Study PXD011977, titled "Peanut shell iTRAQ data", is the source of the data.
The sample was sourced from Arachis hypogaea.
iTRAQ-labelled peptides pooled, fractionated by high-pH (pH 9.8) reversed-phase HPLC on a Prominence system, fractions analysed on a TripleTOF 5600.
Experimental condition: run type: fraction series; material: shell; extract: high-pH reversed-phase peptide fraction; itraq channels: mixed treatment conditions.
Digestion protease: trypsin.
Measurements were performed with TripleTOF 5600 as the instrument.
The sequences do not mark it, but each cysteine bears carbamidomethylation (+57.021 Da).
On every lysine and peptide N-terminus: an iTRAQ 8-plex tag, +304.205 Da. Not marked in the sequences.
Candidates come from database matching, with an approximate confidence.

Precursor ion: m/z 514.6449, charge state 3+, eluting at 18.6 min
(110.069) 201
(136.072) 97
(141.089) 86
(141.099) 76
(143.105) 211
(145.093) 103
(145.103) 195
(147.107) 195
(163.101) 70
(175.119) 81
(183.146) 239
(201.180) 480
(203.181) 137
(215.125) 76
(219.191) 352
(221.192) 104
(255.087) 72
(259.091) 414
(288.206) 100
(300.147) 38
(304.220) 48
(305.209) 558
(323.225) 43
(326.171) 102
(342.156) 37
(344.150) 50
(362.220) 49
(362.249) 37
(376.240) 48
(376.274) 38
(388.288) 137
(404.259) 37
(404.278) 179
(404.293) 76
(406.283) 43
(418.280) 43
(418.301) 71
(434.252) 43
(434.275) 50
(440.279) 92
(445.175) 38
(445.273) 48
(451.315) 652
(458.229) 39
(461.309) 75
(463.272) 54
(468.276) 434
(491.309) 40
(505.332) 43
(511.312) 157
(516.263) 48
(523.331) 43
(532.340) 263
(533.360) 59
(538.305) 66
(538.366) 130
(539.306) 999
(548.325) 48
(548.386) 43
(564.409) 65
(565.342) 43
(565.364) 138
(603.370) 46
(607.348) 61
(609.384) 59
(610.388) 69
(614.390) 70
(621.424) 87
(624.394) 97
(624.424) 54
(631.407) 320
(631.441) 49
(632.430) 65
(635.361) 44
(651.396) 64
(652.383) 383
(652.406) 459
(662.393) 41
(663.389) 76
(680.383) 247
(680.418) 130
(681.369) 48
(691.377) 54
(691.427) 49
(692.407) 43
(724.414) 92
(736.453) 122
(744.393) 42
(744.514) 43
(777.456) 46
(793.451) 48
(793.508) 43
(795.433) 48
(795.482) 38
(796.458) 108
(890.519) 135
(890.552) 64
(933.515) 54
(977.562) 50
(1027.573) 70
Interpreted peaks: [(451.32, "y1+"), (565.36, "y2+"), (680.38, "y3+"), (890.52, "y5+"), (468.28, "b1+"), (539.31, "b2+"), (652.41, "b3+"), (977.56, "b6+"), (548.33, "y2-NH3+"), (440.28, "a1+"), (511.31, "a2+"), (624.39, "a3+"), (326.17, "internal-PID")]
Rank 1: YALPIDNK
Reliability: secure
Modifications: only the fixed ones; Calculated mass: 1540.9075 Da; Matched intensity: 29%; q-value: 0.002